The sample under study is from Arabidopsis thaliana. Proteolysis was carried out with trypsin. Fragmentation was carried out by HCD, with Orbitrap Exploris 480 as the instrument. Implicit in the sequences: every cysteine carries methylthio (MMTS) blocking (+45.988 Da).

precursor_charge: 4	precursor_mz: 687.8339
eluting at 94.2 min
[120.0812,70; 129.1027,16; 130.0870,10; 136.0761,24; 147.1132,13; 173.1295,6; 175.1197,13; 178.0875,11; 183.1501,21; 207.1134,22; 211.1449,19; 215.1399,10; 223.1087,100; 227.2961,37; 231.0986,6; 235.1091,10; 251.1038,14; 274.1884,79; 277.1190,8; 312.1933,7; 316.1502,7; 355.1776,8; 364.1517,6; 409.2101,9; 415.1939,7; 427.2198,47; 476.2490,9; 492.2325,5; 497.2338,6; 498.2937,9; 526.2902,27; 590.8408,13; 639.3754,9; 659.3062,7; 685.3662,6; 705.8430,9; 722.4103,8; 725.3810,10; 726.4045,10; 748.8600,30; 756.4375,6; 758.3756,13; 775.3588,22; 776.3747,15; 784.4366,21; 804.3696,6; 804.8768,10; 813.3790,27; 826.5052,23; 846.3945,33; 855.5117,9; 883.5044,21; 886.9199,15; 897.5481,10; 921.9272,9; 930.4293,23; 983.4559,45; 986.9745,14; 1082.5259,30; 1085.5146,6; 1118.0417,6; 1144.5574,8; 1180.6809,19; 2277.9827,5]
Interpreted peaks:
- 175.12: y1
- 274.19: y2
- 476.25: y4
- 775.36: y7
- 846.39: y8
- 983.46: y9
- 492.23: y9++
- 1082.53: y10
- 748.86: y14++
- 813.38: y15++
- 886.92: y16++
- 930.43: y17++
- 986.97: y18++
- 1144.56: y21++
- 251.10: b2
- 415.19: y8-NH3++
- 804.37: y15-H2O++
- 804.88: y15-NH3++
- 921.93: y17-NH3++
- 1085.51: y20-NH3++
- 659.31: b6-H2O
- 758.38: b7-H2O
- 223.11: a2
- 183.15: int(PL-CO)
- 207.11: int(SF-CO)
- 211.14: int(PL)
- 215.14: int(LT)
- 235.11: int(SF)
- 277.12: int(FE)
- 312.19: int(PLT)
- 316.15: int(TDV)
- 364.15: int(SFE)
- 427.22: int(PLTD)
- 526.29: int(PLTDV)
- 639.38: int(PLTDVI)
- 120.08: F immonium
- 136.08: Y immonium
Candidate sequences:
  SYPLTDVISFESNNVVHASPDSDVR, probability 0.99
Modifications: none; Formula: C119H182N32O43; Calculated monoisotopic mass: 2747.3039 Da; Precursor mass error: +1.0 ppm; Cleavages seen: 14 of 24